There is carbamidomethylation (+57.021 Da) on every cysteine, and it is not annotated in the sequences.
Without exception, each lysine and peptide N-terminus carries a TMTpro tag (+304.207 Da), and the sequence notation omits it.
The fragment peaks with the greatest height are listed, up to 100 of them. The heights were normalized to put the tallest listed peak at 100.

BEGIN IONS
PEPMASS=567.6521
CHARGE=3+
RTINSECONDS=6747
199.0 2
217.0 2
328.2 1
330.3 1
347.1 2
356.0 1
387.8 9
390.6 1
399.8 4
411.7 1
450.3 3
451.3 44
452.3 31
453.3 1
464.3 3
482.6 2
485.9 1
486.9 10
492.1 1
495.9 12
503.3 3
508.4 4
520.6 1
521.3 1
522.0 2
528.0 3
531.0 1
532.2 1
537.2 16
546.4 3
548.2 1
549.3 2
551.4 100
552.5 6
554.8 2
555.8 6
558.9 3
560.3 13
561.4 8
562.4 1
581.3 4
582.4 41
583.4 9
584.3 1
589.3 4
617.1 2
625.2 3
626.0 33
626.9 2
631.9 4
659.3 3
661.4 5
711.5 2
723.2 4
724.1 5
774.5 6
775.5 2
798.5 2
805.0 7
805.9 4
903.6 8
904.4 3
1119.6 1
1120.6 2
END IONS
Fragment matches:
451.3,y1 +K
582.4,y2 +M
711.5,y3 +E
798.5,y4 +S
399.8,y4²⁺
464.3,y5²⁺ +E
661.4,b3 +NEL
774.5,b4 +L
387.8,b4²⁺
903.6,b5 +E
495.9,b6²⁺ +S
1119.6,b7 +E
560.3,b7²⁺
626.0,b8²⁺ +M
486.9,b6-H2O²⁺
551.4,b7-H2O²⁺
583.4,y2 13C
775.5,b4 13C
904.4,b5 13C
Possible identities:
  NELLESEMK (99%)
Modifications: only the fixed ones | Monoisotopic mass: 1699.9312 Da | Intensity explained: 66% | Backbone bonds with an ion: 6 of 8 | Source protein: Golgin subfamily B member 1 (GOLGB1, Q14789) | Position in protein: 1951-1959 | Species: Homo sapiens | Measured neutral mass: 1699.934 Da

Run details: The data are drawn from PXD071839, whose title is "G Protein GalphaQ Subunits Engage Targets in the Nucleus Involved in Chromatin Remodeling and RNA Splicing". The sample material stems from Homo sapiens. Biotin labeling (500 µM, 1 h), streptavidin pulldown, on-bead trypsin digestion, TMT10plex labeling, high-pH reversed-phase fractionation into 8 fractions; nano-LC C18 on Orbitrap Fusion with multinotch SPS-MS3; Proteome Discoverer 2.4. Conditions of this sample: strain: HEK293A; material: cells; extract: streptavidin pulldown of biotinylated proteins; multiplexed conditions: Galphaq(Q209L)-TurboID, Galphaq(wild type)-TurboID, TurboID-CaaX control. Protein cleavage by trypsin. Acquired on Orbitrap Fusion with CID. Fragment masses are of low resolution, good to about 0.5 m/z.